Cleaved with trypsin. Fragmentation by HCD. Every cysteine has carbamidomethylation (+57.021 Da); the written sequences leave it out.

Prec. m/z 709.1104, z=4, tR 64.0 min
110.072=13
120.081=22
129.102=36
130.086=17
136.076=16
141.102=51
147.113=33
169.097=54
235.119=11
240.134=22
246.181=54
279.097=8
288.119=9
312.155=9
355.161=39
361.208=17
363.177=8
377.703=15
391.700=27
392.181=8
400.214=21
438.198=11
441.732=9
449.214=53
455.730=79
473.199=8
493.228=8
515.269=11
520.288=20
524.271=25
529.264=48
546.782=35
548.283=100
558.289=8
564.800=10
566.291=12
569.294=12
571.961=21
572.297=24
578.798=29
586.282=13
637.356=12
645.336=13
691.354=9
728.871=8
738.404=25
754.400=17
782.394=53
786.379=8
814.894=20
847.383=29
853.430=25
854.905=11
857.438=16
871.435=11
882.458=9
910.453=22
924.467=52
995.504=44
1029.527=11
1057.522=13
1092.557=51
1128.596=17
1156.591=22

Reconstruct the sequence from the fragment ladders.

Precursor at m/z 709.1104 and 4+, hence neutral mass 2832.412 Da.

y series, C-terminal end first, starting from the mass of water plus a proton (19.018):
y1 147.113: +128.095 = K
y2 246.181: +99.068 = V
y3 361.208: +115.027 = D
y4 524.271: +163.063 = Y
y5 637.356: +113.085 = L/I
y6 738.404: +101.048 = T
y7 853.430: +115.026 = D
y8 924.467: +71.037 = A
y9 995.504: +71.037 = A
y10 1092.557: +97.053 = P
Final y -> MH+: 1740.86 = a gap that this step does not resolve

b series, reading in from the N-terminus, initial value a proton (1.007):
b 449.214: +448.207 = a gap that this step does not resolve
b 548.283: +99.069 = V
b 645.336: +97.053 = P
b 782.394: +137.058 = H
b 910.453: +128.059 = Q
b 1057.522: +147.069 = F
b 1156.591: +99.069 = V

Given the precursor mass, the b ion at 1156.591 and the y ion at 1092.557 break bonds that are 585.28 apart: a gap that this step does not resolve

Sequence with mass gaps: [gap 448.207]VPHQFV[gap 585.28]PAADTLYDVK. I and L are not distinguished.

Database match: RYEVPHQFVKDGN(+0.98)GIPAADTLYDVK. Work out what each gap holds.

448.207 Da is RYE, whose residues add up to 448.207.
585.28 Da is KDGN(+0.98)GI, whose residues add up to 585.276.
The whole peptide comes to 2832.408 Da, against 2832.412 measured.

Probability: 0.95
Assignments:
110.072	imm. H
120.081	imm. F
129.102	y1-H2O+
130.086	y1-NH3+
136.076	imm. Y
141.102	internal PA-CO
147.113	y1+
169.097	internal PA
235.119	internal PH
240.134	internal PAA
246.181	y2+
279.097	internal YD
288.119	internal ADT
355.161	internal PAAD
361.208	y3+
363.177	internal PHQ
391.700	b6++
392.181	internal YEV
449.214	b3+
455.730	b7++
493.228	internal DTLY
520.288	a4+
524.271	y4+
529.264	b8++
546.782	y10++
548.283	b4+
569.294	internal PAADTL
578.798	b9++
637.356	y5+
645.336	b5+
691.354	b11-H2O++
728.871	b12++
738.404	y6+
754.400	a6+
782.394	b6+
786.379	b13++
814.894	b14++
853.430	y7+
871.435	b15++
882.458	a7+
910.453	b7+
924.467	y8+
995.504	y9+
1029.527	a8+
1057.522	b8+
1092.557	y10+
1128.596	a9+
1156.591	b9+